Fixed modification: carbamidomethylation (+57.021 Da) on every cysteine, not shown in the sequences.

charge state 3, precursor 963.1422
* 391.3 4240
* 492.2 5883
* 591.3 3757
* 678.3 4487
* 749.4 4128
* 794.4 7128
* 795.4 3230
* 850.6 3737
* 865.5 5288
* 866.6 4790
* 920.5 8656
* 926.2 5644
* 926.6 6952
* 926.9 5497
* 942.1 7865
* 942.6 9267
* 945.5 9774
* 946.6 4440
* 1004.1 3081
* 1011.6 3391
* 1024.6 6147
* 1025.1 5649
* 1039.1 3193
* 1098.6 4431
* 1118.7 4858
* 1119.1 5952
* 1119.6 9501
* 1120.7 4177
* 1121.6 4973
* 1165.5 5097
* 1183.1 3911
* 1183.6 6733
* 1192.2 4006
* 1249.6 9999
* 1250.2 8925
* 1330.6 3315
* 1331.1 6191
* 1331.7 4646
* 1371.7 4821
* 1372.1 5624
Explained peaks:
391.3 → y3
794.4 → y7
795.4 → y7 iso1
865.5 → y8
Matches:
#1 AHDMNYSVPIIADVQLAALACGADPFK (60%)

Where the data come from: Sampled organism(s): Acidithiobacillus caldus. Protein digestion was performed with trypsin. Run on LTQ Orbitrap Elite. Fragment masses are of low resolution, good to about 0.5 m/z.